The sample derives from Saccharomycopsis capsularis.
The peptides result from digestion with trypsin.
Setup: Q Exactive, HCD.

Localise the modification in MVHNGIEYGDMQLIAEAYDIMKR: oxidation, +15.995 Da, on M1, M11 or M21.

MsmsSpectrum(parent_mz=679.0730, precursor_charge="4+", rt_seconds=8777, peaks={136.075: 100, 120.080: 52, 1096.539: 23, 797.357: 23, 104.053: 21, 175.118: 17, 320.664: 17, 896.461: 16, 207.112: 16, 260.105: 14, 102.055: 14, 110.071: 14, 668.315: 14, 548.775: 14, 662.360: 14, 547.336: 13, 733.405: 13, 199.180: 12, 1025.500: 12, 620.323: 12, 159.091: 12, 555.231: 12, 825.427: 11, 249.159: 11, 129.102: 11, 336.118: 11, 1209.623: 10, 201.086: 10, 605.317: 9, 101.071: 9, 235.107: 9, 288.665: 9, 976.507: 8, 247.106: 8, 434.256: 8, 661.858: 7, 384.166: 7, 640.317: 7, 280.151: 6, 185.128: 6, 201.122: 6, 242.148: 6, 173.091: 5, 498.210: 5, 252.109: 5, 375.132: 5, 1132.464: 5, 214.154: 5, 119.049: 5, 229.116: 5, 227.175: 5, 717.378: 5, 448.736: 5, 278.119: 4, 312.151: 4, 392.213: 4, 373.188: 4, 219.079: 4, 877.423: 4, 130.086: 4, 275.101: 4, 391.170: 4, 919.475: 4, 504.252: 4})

Take b5+ at 555.231, b6+ at 668.315 and b7+ at 797.357: this evidence fits M1 and not M11. M1 accounts for b7+ at 797.357, y7+ at 896.461 and y9+ at 1096.539, which M21 cannot do. Site assignment: M1 (M[Oxidation]VHNGIEYGDMQLIAEAYDIMKR).

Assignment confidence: 99%
Ion assignments: 175.118 = y1+, 434.256 = y3+, 547.336 = y4+, 662.360 = y5+, 825.427 = y6+, 896.461 = y7+, 448.736 = y7++, 1025.500 = y8+, 1096.539 = y9+, 548.775 = y9++, 1209.623 = y10+, 605.317 = y10++, 661.858 = y11++, 877.423 = y15++, 247.106 = b2+, 384.166 = b3+, 498.210 = b4+, 555.231 = b5+, 278.119 = b5++, 668.315 = b6+, 797.357 = b7+, 1132.464 = b10+, 504.252 = y8-H2O++, 717.378 = y12-NH3++, 640.317 = a6+, 173.091 = int AE-CO, 185.128 = int IA, 199.180 = int LI-CO, 201.086 = int AE, 201.122 = int DI-CO, 207.112 = int AY-CO, 214.154 = int QL-CO, 227.175 = int LI, 229.116 = int DI, 235.107 = int AY, 242.148 = int QL, 252.109 = int HN, 260.105 = int MQ, 336.118 = int YGD, 373.188 = int MQL, 375.132 = int DMQ, 101.071 = imm(Q), 102.055 = imm(E), 104.053 = imm(M), 110.071 = imm(H), 136.075 = imm(Y)